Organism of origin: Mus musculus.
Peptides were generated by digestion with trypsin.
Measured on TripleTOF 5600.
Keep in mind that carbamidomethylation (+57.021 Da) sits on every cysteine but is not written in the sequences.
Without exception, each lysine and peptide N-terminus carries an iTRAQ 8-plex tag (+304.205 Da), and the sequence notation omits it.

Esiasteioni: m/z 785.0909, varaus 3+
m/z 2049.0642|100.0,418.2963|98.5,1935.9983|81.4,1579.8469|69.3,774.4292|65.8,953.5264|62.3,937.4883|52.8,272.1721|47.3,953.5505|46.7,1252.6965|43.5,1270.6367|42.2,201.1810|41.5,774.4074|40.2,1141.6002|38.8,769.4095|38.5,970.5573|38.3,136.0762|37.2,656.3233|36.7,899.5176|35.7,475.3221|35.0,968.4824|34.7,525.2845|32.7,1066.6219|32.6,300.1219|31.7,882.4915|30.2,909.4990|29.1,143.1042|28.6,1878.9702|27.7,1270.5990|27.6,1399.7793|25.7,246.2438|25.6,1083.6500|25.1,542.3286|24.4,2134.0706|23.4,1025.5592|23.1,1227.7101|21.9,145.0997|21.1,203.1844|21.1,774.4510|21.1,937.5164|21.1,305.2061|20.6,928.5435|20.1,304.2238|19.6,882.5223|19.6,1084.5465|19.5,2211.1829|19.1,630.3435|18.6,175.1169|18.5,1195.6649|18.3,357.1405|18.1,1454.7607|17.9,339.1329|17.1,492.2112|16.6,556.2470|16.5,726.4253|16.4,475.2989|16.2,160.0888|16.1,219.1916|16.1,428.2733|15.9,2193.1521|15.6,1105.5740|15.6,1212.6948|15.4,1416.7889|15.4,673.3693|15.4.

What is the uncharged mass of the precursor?
The calculation (m/z − 1.00728) × 3 returns 2352.251 Da.

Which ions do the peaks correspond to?
175.1169 = y1, 272.1721 = y2, 428.2733 = y3, 673.3693 = y5, 899.5176 = y7, 970.5573 = y8, 1083.6500 = y9, 542.3286 = y9^2, 1212.6948 = y10, 1416.7889 = y12, 1579.8469 = y13, 1878.9702 = y16, 1935.9983 = y17, 968.4824 = y17^2, 418.2963 = b1, 475.3221 = b2, 774.4292 = b5, 937.4883 = b6, 1084.5465 = b7, 1141.6002 = b8, 1270.6367 = b9, 1454.7607 = b11, 525.2845 = y4-17, 656.3233 = y5-17, 769.4095 = y6-17, 882.4915 = y7-17, 953.5264 = y8-17, 1066.6219 = y9-17, 1195.6649 = y10-17, 1252.6965 = y11-17, 1399.7793 = y12-17, 909.4990 = a6, 300.1219 = internal PSD, 357.1405 = internal GPSD, 136.0762 = immonium Y

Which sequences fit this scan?
- LGPSDYFGEIALLMNRPR | 0.99

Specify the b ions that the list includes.
b1, b2, b5, b6, b7, b8, b9 and b11.

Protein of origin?
cAMP-dependent protein kinase type I-alpha regulatory subunit (Prkar1a, Q9DBC7), residues 318 to 335.

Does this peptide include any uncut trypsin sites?
No missed sites.

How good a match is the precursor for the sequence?
The m/z should be 785.0928 in theory, so the error is -2.5 ppm.